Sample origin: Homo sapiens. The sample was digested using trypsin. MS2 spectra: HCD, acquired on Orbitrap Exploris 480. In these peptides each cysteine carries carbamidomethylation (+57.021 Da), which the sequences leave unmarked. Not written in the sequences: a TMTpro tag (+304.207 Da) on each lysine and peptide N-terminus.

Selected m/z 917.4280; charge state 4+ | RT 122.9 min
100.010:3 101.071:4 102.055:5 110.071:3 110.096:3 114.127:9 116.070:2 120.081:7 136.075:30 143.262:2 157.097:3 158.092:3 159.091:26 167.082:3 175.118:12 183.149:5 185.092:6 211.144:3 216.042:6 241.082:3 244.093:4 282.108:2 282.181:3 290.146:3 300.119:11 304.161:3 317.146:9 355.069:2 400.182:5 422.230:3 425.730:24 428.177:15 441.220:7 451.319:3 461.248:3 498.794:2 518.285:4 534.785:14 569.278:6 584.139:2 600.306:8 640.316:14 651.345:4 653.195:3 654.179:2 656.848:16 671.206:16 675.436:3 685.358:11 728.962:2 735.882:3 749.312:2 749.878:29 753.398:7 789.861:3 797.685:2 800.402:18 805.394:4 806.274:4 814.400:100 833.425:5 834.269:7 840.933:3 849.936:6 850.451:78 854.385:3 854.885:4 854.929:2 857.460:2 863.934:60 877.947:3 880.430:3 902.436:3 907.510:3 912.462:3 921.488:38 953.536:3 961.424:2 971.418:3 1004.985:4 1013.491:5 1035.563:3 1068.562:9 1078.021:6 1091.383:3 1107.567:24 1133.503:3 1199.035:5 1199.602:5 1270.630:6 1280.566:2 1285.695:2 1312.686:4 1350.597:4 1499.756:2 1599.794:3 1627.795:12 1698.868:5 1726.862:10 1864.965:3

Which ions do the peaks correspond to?
175.118 [y1 +R] | 304.161 [y2 +E] | 441.220 [y3 +H] | 569.278 [y4 +Q] | 640.316 [y5 +A] | 753.398 [y6 +L] | 850.451 [y7 +P] | 425.730 [y7++] | 921.488 [y8 +A] | 461.248 [y8++] | 1107.567 [y9 +W] | 1270.630 [y10 +Y] | 953.536 [b5] | 1068.562 [b6 +D] | 534.785 [b6++] | 1199.602 [b7 +M] | 600.306 [b7++] | 1312.686 [b8 +I] | 656.848 [b8++] | 685.358 [b9++ +G] | 749.878 [b10++ +E] | 1627.795 [b11 +E] | 814.400 [b11++] | 1726.862 [b12 +V] | 863.934 [b12++] | 912.462 [b13++ +P] | 1013.491 [b15++ +SD] | 1199.035 [b17++ +QY[Phospho]] | 1280.566 [b18++ +Y] | 158.092 [y1-NH3] | 833.425 [y7-NH3] | 805.394 [b11-H2O++] | 854.929 [b12-H2O++] | 1004.985 [b15-NH3++] | 1599.794 [a11] | 1698.868 [a12] | 157.097 [int PS-CO] | 167.082 [int PS-H2O] | 183.149 [int PL-CO] | 185.092 [int PS] | 211.144 [int PL] | 244.093 [int DQ] | 282.108 [int PSD-H2O] | 282.181 [int APL] | 300.119 [int PSD] | 428.177 [int PSDQ] | 671.206 [int PSDQY[Phospho]] | 834.269 [int PSDQY[Phospho]Y] | 101.071 [immonium Q] | 102.055 [immonium E] | 110.071 [immonium H] | 136.075 [immonium Y] | 159.091 [immonium W] | 216.042 [immonium Y(ph)]

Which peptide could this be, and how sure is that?
LRSYEDMIGEEVPSDQY[Phospho]YWAPLAQHER - 95%

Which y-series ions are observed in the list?
y1, y2, y3, y4, y5, y6, y7, y8, y9 and y10.

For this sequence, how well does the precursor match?
Calculated m/z: 917.4278; error: +0.2 ppm.

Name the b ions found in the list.
b5, b6, b7, b8, b9, b10, b11, b12, b13, b15, b17 and b18.

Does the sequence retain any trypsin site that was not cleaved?
Yes: after R2 (1 in all).